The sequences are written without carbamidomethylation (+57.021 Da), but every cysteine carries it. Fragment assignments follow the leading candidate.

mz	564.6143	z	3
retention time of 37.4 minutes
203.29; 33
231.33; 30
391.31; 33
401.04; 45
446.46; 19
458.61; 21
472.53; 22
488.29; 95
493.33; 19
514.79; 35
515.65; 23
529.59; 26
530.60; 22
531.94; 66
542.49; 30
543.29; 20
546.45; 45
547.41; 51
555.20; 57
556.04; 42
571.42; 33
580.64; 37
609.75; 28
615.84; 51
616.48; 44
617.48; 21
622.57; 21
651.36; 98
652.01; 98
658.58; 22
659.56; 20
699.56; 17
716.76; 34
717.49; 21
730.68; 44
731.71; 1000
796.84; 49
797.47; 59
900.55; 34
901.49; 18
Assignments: 571.42 [y5], 699.56 [y6], 401.04 [y7 2+], 458.61 [y8 2+], 580.64 [y10 2+], 651.36 [y12 2+], 731.71 [y13 2+], 231.33 [b2], 391.31 [b3], 203.29 [a2], 488.29 [y13 3+ or b9-H2O 2+]
Proposed peptide: VMCAAMLDTKGPEIR (very strong, 99%)
Chemical formula: C70H122N20O22S3; Matched intensity: 58%; Bond coverage: 7 of 14; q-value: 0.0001; From protein: Pyruvate kinase (CHLRE_12g533550v5, A8IVR6); Measured neutral mass: 1690.821 Da

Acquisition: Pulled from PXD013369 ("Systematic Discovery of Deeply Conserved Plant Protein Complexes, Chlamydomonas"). Sample organism: Chlamydomonas reinhardtii. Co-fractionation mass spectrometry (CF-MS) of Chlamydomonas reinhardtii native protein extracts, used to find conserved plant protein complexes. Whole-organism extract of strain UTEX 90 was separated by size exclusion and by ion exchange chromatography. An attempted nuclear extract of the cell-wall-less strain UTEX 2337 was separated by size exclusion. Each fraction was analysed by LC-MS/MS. Sample details: run type: fraction series; material: whole cells; fraction: 50. Digested with trypsin. Fragmentation = CID. Low-resolution MS/MS; allow 0.5 m/z on fragment masses.